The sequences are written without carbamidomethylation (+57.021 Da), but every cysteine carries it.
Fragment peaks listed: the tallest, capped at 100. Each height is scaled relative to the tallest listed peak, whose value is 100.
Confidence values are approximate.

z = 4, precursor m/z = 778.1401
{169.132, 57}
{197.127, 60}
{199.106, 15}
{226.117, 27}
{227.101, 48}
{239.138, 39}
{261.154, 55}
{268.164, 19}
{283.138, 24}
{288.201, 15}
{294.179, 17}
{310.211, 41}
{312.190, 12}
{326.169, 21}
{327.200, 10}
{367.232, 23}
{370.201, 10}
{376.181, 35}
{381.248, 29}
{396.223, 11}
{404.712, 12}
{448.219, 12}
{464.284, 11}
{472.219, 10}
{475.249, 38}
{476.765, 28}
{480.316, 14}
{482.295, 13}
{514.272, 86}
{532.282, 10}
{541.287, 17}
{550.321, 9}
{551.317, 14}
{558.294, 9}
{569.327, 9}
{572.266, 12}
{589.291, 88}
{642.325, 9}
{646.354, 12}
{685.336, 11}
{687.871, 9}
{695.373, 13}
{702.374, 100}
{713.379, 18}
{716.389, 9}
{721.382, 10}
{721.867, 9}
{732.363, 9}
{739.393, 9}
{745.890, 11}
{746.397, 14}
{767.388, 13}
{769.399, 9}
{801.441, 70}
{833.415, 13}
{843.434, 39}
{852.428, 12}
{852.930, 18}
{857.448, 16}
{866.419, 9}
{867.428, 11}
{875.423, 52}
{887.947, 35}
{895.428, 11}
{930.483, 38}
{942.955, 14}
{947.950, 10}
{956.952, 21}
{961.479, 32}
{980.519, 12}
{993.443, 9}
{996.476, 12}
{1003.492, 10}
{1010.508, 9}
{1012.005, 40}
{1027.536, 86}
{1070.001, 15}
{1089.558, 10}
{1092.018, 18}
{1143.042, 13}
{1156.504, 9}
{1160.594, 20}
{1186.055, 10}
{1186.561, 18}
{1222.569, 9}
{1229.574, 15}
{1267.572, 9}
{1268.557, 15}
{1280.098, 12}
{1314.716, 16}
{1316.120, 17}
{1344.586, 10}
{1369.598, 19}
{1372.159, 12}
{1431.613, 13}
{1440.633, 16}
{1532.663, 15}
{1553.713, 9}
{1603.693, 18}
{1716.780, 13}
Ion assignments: y2 (261.154), y3 (376.181), y4 (475.249), y5 (589.291), y6 (702.374), y7 (801.441), y8 (930.483), y9 (1027.536), y9^2 (514.272), y14^2 (852.428), y15^2 (887.947), y16^2 (961.479), y17^2 (1012.005), y18^2 (1092.018), y20^2 (1186.055), y21^2 (1229.574), y22^2 (1280.098), y24^2 (1372.159), b3 (268.164), b4 (367.232), b5 (480.316), y5-NH3 (572.266), y9-NH3 (1010.508), y17-NH3^2 (1003.492), internal-PV-CO (169.132), internal-PV (197.127), internal-PE-CO (199.106), internal-PE (227.101), internal-IPV (310.211), internal-PEV (326.169), internal-VLN (327.200), internal-PVIA (381.248), internal-PVIAT (482.295), internal-PVIATS (569.327), y14^2 M+1 (852.930), y20^2 M+1 (1186.561)
Matches:
1. GIPVIATSSTCTFALRDEYPEVLNVDNK [99%]
Mods: only the fixed ones
Chemical formula: C136H217N35O46S
Monoisotopic mass: 3108.5438 Da
Error: -4.0 ppm
Backbone bonds with an ion: 19 of 27
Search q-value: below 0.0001
Precursor neutral mass: 3108.531 Da

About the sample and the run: The peptides result from digestion with trypsin. Which instrument and fragmentation? Orbitrap Fusion Lumos and HCD.